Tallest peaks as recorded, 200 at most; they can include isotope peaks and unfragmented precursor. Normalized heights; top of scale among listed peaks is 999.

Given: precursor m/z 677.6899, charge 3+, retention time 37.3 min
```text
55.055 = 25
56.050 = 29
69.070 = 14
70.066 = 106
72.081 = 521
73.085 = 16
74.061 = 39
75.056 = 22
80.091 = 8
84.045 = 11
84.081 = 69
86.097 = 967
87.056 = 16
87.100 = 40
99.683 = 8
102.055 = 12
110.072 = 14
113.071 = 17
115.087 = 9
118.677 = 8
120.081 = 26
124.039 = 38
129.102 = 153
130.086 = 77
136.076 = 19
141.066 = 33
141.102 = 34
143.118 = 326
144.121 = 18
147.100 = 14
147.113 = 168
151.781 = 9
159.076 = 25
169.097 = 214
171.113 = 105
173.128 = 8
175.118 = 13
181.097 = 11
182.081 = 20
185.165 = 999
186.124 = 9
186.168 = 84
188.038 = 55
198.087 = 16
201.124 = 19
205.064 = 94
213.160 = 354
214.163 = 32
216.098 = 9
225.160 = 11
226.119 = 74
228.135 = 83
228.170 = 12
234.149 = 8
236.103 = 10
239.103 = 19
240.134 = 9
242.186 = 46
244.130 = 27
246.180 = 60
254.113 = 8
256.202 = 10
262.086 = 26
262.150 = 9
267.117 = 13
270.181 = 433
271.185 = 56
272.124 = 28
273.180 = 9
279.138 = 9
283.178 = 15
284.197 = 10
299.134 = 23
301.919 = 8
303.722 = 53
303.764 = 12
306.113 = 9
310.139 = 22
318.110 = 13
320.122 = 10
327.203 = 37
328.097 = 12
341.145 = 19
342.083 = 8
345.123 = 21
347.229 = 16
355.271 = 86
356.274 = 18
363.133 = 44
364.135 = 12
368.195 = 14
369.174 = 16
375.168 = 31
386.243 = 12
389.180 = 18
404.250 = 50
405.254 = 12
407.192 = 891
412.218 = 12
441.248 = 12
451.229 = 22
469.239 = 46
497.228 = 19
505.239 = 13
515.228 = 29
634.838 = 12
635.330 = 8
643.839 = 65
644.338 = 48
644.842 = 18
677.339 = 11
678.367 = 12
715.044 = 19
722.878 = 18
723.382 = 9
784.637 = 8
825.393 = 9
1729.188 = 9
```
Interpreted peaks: [(147.113, "y1"), (74.061, "y1(2+)"), (246.180, "y2"), (347.229, "y3"), (404.250, "y4"), (643.839, "y12(2+)"), (722.878, "y14(2+)"), (213.160, "b2"), (270.181, "b3"), (129.102, "y1-H2O"), (130.086, "y1-NH3"), (228.170, "y2-H2O"), (386.243, "y4-H2O"), (634.838, "y12-H2O(2+)"), (635.330, "y12-NH3(2+)"), (185.165, "a2"), (242.186, "a3"), (141.066, "internal GT-H2O"), (143.118, "internal IG-CO"), (159.076, "internal GT"), (171.113, "internal IG"), (173.128, "internal TV-CO"), (201.124, "internal TV"), (205.064, "internal GM[+15.9949]"), (228.135, "internal GIG"), (262.086, "internal GM[+15.9949]G"), (284.197, "internal IGI"), (306.113, "internal M[+15.9949]GT"), (363.133, "internal GM[+15.9949]GT"), (375.168, "internal GIGM[+15.9949]"), (469.239, "internal PGTVN"), (70.066, "immonium P"), (72.081, "immonium V"), (84.045, "immonium E-H2O"), (84.081, "immonium K-NH3"), (86.097, "immonium L/I"), (87.056, "immonium N"), (102.055, "immonium E"), (73.085, "immonium V M+1"), (87.100, "immonium L/I M+1"), (144.121, "internal IG-CO M+1"), (186.168, "a2 M+1"), (214.163, "b2 M+1"), (271.185, "b3 M+1"), (364.135, "internal GM[+15.9949]GT M+1"), (405.254, "y4 M+1"), (644.338, "y12(2+) M+1"), (644.842, "y12(2+) M+2"), (723.382, "y14(2+) M+1")]
Peptide call: VIGIGM[+15.9949]GTPGTVNREEGTVK
Probability: 90%
PTMs: oxidation on M6 | Molecular formula: C85H147N25O30S | Calculated mass: 2030.0466 Da | Error: +0.6 ppm | Intensity explained: 70% | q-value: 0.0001 | Source protein: Glucokinase (FTRO_0030260, A0A3F3H0D9) | Position in protein: 66-85 | Observed mass: 2030.048 Da

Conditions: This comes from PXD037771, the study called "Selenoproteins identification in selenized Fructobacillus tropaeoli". The sample comes from Fructobacillus tropaeoli. Sample details: strain: CRL 2034; material: cell-free extract; medium: MRSf; time: 24 h growth; extract: size-exclusion chromatography selenium peak fraction, trypsin digest. The protease used was trypsin. The fragmentation method was HCD, and the measurements were made on Q Exactive HF.